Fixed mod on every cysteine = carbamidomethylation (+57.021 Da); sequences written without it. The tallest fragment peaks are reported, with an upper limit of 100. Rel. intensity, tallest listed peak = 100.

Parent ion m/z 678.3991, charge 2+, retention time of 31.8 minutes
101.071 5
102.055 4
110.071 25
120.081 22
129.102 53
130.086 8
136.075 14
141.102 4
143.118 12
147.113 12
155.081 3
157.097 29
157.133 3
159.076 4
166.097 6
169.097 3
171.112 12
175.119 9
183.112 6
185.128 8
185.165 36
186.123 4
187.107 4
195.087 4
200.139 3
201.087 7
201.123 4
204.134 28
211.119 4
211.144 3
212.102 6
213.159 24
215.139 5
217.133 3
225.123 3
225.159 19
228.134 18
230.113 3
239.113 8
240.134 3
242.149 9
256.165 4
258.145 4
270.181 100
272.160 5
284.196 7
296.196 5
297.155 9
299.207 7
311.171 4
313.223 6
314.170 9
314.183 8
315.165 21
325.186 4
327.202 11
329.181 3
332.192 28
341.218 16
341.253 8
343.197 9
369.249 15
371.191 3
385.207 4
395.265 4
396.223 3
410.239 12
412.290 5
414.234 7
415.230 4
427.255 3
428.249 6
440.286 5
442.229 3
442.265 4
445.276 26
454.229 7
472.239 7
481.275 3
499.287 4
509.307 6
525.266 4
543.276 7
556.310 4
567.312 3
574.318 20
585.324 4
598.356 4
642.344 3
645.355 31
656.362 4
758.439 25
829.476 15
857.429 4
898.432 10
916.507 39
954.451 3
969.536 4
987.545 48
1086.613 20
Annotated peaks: 147.113 = y1 +K | 204.134 = y2 +G | 332.192 = y3 +Q | 445.276 = y4 +L | 574.318 = y5 +E | 645.355 = y6 +A | 758.439 = y7 +L | 829.476 = y8 +A | 916.507 = y9 +S | 987.545 = y10 +A | 1086.613 = y11 +V | 157.097 = b2 +GV | 270.181 = b3 +I | 369.249 = b4 +V | 440.286 = b5 +A | 598.356 = b7 +SA | 130.086 = y1-NH3 | 186.123 = y2-H2O | 187.107 = y2-NH3 | 314.183 = y3-H2O | 315.165 = y3-NH3 | 428.249 = y4-NH3 | 556.310 = y5-H2O | 969.536 = y10-H2O | 509.307 = b6-H2O | 129.102 = a2 | 341.253 = a4 | 412.290 = a5 | 143.118 = VA-CO internal | 157.133 = AL-CO internal | 159.076 = AS internal | 171.112 = VA internal | 185.128 = AL internal | 185.165 = VI-CO internal | 201.087 = AE internal | 212.102 = ASA-H2O internal | 213.159 = VI internal | 230.113 = ASA internal | 240.134 = VAS-H2O internal | 242.149 = LQ internal | 256.165 = ALA internal | 258.145 = VAS internal | 272.160 = SAL internal | 284.196 = IVA internal | 314.170 = LAE internal | 329.181 = VASA internal | 343.197 = ASAL internal | 371.191 = ELQ internal | 385.207 = ALAE internal | 427.255 = LAEL internal | 442.229 = AELQ internal | 101.071 = immonium Q | 102.055 = immonium E
Candidates, best first:
- GVIVASALAELQGK (confidence 0.99)
Mods: none
Precursor error: +1.2 ppm
Matched intensity: 70%
Bond coverage: 12 of 13
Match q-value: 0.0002
From protein: Alanine--glyoxylate aminotransferase 1 (COPRO5265_1352, B5Y5X4)
Protein's organism: Coprothermobacter proteolyticus
Observed mass: 1354.784 Da

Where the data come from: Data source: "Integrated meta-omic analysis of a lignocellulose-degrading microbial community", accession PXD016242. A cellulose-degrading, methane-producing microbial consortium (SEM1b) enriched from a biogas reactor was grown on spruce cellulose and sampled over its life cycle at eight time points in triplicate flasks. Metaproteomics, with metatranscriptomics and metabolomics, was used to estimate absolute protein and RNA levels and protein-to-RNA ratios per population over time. Conditions of this sample: organism: SEM1b microbial consortium (Ruminiclostridium thermocellum, Coprothermobacter proteolyticus, Methanothermobacter thermautotrophicus and others); material: cells from culture; medium: spruce cellulose medium; time: 18 h. The digest was prepared with trypsin. For these measurements the instrument was Q Exactive and fragmentation was done by HCD.